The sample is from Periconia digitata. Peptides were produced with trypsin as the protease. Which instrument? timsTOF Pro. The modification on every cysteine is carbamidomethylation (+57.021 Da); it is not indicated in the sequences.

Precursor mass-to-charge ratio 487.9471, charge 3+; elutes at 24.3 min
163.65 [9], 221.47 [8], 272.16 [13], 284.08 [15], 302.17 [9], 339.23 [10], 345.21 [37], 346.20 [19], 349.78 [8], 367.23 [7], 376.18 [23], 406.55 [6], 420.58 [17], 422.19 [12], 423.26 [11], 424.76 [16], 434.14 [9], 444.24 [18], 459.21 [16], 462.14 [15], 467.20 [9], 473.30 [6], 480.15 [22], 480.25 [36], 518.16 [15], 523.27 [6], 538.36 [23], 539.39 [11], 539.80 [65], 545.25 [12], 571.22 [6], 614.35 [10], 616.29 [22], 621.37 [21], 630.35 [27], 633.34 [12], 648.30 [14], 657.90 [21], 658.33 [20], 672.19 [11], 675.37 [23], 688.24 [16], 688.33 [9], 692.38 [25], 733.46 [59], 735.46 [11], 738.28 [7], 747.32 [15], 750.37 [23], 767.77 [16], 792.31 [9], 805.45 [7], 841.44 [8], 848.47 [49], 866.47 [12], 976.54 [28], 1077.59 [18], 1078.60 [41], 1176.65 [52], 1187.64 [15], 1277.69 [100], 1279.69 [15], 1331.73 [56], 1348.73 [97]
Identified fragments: 272.16 -> ATV internal, 302.17 -> TVT internal, 345.21 -> y3, 367.23 -> y6²⁺, 473.30 -> y4, 480.25 -> y8-NH3²⁺, 614.35 -> b6, 630.35 -> y11-H2O²⁺, 733.46 -> y6, 848.47 -> y7, 976.54 -> y8, 1077.59 -> y9, 1176.65 -> y10, 1277.69 -> y11, 1331.73 -> y12-NH3, 1348.73 -> y12
Proposed sequence: LATVTQDIFKPTK (confidence 0.99)
Monoisotopic mass: 1460.8239 Da
Precursor mass error: -3.0 ppm
Intensity explained: 45%
Protein match: Isocitrate dehydrogenase [NAD] subunit 1, mitochondrial (PDIGIT_LOCUS15233, A0A9W4UTF7)
Protein positions: 31-43
Organism: Periconia digitata